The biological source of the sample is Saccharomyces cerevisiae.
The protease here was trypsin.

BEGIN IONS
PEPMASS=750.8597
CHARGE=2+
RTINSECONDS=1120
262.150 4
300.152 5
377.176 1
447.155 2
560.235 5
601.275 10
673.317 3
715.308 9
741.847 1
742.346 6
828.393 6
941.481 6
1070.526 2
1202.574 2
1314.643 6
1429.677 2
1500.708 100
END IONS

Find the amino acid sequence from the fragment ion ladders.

The precursor, m/z 750.8597 with charge state 2+, has neutral mass 1499.705 Da.

y ladder (C-terminus first), start = water + proton (19.018):
y2 262.150: +243.132 = a mass that would fit D + K, or R + S
y3 377.176: +115.026 = D
y5 601.275: +224.099 = a mass that would fit H + S
y6 715.308: +114.033 = N
y7 828.393: +113.085 = L/I
y8 941.481: +113.088 = L/I
y9 1070.526: +129.045 = E
y11 1314.643: +244.117 = a mass that would fit F + P, or L/I + M
y12 1429.677: +115.034 = D
Intact peptide (MH+) less the final y ion: 71.04 = A

b ions, from the N-terminus, starting at a proton (1.007):
b(n) 300.152: +299.145 = a mass that would fit L/I + W
b(n) 560.235: +260.083 = a mass that would fit E + M
b(n) 673.317: +113.082 = L/I

Given the precursor mass, the b ion at 300.152 and the y ion at 1314.643 break bonds that are 113.08 apart: L/I
Given the precursor mass, the b ion at 300.152 and the y ion at 1070.526 break bonds that are 131.04 apart: M

That gives ADLMELLN[224.099 Da]D[243.132 Da]; these steps do not settle the rest. Read L as L or I.

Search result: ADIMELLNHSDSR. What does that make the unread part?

Gap 224.099 -> HS (224.091)
Gap 243.132 -> SR (243.133)
Whole peptide: calculated 1499.704 Da, measured 1499.705.

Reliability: 0.99
Fragment matches:
ion	m/z
y2	262.150
b3	300.152
y3	377.176
b5	560.235
y5	601.275
b6	673.317
y6	715.308
prec-H2O²⁺	741.847
prec-NH3²⁺	742.346
y7	828.393
y8	941.481
y9	1070.526
y11	1314.643
y12	1429.677
prec	1500.708